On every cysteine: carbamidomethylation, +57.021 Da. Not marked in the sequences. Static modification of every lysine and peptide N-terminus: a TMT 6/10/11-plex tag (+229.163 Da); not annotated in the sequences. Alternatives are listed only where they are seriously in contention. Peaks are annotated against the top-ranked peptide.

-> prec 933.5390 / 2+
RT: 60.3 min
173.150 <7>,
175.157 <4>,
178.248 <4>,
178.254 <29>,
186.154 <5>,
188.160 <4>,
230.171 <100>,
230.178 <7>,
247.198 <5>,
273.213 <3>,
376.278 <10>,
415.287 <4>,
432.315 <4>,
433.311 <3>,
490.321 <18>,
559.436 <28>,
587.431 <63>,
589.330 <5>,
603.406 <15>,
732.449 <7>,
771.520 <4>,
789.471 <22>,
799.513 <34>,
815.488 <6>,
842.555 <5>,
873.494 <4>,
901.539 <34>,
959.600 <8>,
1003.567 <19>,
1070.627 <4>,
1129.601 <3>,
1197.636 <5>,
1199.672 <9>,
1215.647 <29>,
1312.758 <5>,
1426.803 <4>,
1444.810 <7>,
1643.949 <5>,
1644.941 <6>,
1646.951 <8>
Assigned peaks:
  230.17 tag ion
  587.43 b1
  799.51 b3
  901.54 p-CH4SO++
  1215.65 y9-CH4SO
  559.44 a1
  1003.57 y7-CH4SO
  490.32 y2
  603.41 y3
  376.28 y1
  1199.67 b7-CH4SO
  732.45 y4
  815.49 y5-CH4SO
  1312.76 b8-CH4SO
  1070.63 b6-CH4SO
  1426.80 b9-CH4SO
  771.52 a3
Putative peptide: KPDSTM(ox)EINK, 99%
Modifications: oxidation on M6
Formula: C72[13C]12H143N16[15N]3O25S
Calculated monoisotopic mass: 1865.0537 Da
Explained intensity: 71%
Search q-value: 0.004
Taxon: Desulfitobacterium hafniense
Order not fixed by the main ion series: P2-D3, S4-M6

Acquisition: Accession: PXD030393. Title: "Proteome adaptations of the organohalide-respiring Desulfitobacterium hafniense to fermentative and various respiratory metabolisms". The sample originates from Desulfitobacterium hafniense DCB-2. The sample: strain: DCB-2; material: cells; extract: OFF-Gel peptide fraction; fraction: 07. The digesting enzyme was trypsin. Peptides were fragmented with HCD and the spectra were recorded on Orbitrap Fusion Lumos.